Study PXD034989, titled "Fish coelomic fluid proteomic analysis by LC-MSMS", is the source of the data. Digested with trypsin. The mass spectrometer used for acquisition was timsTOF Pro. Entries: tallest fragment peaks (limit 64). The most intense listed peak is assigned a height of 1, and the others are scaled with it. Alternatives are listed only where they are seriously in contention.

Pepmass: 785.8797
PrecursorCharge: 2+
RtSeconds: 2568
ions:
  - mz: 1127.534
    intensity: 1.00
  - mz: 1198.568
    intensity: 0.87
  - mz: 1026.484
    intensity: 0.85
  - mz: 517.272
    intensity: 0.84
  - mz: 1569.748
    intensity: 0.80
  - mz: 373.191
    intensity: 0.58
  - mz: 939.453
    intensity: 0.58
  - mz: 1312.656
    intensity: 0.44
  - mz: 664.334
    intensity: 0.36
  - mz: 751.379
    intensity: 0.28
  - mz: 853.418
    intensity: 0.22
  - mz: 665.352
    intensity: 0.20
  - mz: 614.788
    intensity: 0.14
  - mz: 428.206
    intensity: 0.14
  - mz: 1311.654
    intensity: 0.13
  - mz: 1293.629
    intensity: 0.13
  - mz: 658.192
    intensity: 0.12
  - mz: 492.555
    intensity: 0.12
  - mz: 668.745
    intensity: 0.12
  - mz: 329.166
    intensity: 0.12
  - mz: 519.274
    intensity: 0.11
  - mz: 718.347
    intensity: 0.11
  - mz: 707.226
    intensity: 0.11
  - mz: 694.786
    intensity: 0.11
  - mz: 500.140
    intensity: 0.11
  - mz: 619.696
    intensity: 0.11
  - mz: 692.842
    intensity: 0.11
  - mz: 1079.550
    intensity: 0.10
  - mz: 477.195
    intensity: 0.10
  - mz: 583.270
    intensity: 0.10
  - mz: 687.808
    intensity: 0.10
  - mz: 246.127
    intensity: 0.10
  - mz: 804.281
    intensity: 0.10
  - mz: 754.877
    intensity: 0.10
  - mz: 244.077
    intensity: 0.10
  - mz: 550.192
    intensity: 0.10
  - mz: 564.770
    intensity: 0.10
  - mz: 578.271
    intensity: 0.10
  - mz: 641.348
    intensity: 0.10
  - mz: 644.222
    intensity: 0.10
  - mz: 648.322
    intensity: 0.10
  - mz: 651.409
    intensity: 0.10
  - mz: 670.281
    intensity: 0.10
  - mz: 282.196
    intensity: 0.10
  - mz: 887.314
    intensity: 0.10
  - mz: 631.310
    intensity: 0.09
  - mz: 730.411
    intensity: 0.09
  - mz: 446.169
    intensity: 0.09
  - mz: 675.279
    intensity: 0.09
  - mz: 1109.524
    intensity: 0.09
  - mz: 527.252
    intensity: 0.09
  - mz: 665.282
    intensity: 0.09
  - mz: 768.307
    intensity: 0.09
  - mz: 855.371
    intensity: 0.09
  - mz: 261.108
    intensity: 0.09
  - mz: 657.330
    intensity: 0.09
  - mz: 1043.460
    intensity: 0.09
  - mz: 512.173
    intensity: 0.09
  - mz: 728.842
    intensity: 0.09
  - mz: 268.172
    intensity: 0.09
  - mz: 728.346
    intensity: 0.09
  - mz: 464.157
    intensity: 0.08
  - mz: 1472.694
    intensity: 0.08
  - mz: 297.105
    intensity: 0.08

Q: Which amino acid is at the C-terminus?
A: R = arginine.

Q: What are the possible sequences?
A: VC(cam)LATSSTSFPSGTR 99%

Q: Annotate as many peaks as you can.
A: 373.191 -> b3 | 517.272 -> y5 | 751.379 -> y7 | 939.453 -> y9 | 1026.484 -> y10 | 1109.524 -> y11-18 | 1127.534 -> y11 | 1198.568 -> y12 | 1311.654 -> y13